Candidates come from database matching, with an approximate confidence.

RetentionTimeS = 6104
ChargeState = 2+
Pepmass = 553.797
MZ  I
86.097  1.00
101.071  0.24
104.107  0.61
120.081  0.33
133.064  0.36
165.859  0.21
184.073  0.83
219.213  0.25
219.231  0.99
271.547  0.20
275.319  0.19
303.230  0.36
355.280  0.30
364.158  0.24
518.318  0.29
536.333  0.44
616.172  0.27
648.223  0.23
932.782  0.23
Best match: FLKFPDDPK [0.60]
Measured neutral mass: 1105.579 Da
Peak assignments: imm L/I (86.097), imm F (120.081), b4-H2O+ (518.318), b4+ (536.333)

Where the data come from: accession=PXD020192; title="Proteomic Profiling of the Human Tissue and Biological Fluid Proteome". The sample was prepared from Homo sapiens. Digestion: trypsin. Setup: Q Exactive HF, HCD.